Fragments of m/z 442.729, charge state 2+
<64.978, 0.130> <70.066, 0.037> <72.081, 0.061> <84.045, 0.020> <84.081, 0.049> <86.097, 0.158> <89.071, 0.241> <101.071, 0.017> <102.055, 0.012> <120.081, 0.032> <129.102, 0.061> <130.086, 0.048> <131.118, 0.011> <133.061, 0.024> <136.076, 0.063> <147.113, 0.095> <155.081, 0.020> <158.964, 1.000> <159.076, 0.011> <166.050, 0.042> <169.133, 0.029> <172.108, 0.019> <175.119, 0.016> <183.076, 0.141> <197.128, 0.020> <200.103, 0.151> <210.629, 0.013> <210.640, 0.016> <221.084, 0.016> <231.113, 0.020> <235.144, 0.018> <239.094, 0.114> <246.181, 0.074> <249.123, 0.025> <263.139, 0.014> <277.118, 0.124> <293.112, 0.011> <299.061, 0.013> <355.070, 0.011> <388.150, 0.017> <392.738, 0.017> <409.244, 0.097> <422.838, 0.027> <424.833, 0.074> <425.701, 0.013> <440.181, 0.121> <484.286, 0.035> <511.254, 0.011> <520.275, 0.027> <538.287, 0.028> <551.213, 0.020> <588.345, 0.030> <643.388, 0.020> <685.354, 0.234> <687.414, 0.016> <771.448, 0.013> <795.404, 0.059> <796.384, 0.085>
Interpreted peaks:
m/z 72.081: immonium V
m/z 84.045: immonium E-H2O
m/z 84.081: immonium K-NH3
m/z 101.071: immonium Q
m/z 102.055: immonium E
m/z 120.081: immonium F
m/z 129.102: y1-H2O
m/z 130.086: y1-NH3
m/z 136.076: immonium Y
m/z 147.113: y1
m/z 172.108: a2
m/z 183.076: b2-NH3
m/z 200.103: b2
m/z 246.181: y2
m/z 409.244: y3
m/z 440.181: internal FEY
m/z 520.275: y4-H2O
m/z 538.287: y4
m/z 685.354: y5
m/z 795.404: y6-H2O
m/z 796.384: y6-NH3
Likeliest peptide: AQFEYVK (firm, 99%)
Modified residues: none; Chemical formula: C42H61N9O12; Monoisotopic mass: 883.4440 Da; Bonds covered: 5 of 6; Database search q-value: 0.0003; Organism: Nitrososphaera viennensis; Precursor neutral mass: 883.443 Da; Order not shown by the fragments: A1-Q2

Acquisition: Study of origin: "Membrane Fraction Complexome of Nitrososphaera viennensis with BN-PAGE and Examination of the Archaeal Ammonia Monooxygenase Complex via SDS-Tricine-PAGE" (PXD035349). Species: Nitrososphaera viennensis EN76. Conditions of this sample: strain: EN76; material: membrane fraction; medium: freshwater medium with ammonium chloride and pyruvate; setting: continuous bioreactor culture; extract: n-dodecyl-beta-D-maltoside solubilised membrane proteins, gel bands. Enzyme: trypsin. Note that the instrument was Q Exactive HF. Where isotope peaks gave a fragment's charge, it was converted to its singly charged m/z.